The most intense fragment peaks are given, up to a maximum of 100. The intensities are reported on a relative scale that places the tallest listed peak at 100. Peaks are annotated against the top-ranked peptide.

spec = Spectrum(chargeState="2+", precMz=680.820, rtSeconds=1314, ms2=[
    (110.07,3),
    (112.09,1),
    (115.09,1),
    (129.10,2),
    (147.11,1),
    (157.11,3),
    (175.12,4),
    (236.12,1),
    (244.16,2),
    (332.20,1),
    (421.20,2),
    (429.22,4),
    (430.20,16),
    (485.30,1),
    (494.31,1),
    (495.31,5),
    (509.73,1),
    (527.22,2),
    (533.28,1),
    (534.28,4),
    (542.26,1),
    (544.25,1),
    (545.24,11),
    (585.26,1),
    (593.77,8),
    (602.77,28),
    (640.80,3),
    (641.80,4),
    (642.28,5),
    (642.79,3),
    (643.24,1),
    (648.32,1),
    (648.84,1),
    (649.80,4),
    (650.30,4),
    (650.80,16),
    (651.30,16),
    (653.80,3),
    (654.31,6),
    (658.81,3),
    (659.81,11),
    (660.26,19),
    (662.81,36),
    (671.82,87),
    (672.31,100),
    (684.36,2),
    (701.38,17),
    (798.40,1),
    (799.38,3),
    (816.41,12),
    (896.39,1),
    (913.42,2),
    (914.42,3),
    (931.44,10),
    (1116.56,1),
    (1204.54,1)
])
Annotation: y1 +R = 175.12 | y5 = 701.38 | y6 +D = 816.41 | y7 +D = 931.44 | y10 +GTD = 1204.54 | y10^2 = 602.77 | b4 = 430.20 | b5 +D = 545.24 | b6 +D = 660.26 | b8 +RP = 913.42 | b10^2 +SW = 593.77 | y1-18 = 157.11 | y5-17 = 684.36 | y6-18 = 798.40 | y6-17 = 799.38 | y7-17 = 914.42 | b5-18 = 527.22 | b8-17 = 896.39 | prec-18^2 = 671.82 | prec-17^2 = 672.31 | immonium R-17 = 112.09
Best hit: RGTDDDRPSWR
P(correct): 0.99
Theoretical neutral mass: 1359.6280 Da
Backbone bonds with an ion: 6 of 10
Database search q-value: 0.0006
Source protein: Eukaryotic translation initiation factor 3 subunit A (Eif3a, Q1JU68)
Location: 980-990
Measured neutral mass: 1359.625 Da
Order not shown by the fragments: G2-D4, R7-P8, S9-W10

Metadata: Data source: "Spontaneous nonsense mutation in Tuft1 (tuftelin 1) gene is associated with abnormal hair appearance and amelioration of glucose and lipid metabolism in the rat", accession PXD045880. Source organism: Rattus norvegicus. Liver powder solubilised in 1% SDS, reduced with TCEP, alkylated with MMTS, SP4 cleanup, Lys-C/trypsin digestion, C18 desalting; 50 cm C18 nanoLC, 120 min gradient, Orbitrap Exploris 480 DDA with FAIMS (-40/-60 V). Recorded for this sample: strain: BXH6 recombinant inbred; material: liver; genotype: wild type. Protein cleavage by trypsin. Precursors were fragmented using HCD; instrument: Orbitrap Exploris 480.